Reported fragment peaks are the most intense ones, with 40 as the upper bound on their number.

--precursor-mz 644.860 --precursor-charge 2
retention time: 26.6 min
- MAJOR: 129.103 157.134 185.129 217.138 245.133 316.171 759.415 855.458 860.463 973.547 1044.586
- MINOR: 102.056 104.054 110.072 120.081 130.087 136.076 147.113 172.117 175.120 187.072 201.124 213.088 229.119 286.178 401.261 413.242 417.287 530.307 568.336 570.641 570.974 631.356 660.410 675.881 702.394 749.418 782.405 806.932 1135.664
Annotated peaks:
- imm M, 104.054
- y1, 175.120
- a2, 217.138
- b2, 245.133
- internal AIT, 286.178
- b3, 316.171
- b5, 530.307
- y6, 631.356
- y7, 702.394
- b8, 759.415
- y9, 860.463
- y10, 973.547
- y11, 1044.586
Peptide: MIAITGATGQLGR
Probability correct: 0.99
Mods: none
Molecular formula: C54H97N17O17S
Explained intensity: 56%
Bond coverage: 8 of 12
Precursor neutral mass: 1287.705 Da
Likely also present: AILDLSAGEPDFNTPQHIKDAAKK (4+, m/z 645.60): y1 147.113, b2 185.129, b4 413.242, y4 417.287, y6 660.410, y10 1135.664

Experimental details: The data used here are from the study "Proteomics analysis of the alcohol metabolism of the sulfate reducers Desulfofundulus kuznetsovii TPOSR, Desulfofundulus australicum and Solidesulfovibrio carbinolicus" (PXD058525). Conditions of this sample: material: cells; genotype: wild type; treatment: electron donor: methanol; dose: 20 mM; medium: sulfate basal medium with cobalt and vitamin B12; time: mid-exponential phase. Protein cleavage by trypsin. Acquisition details: instrument Orbitrap Exploris 480, fragmentation HCD.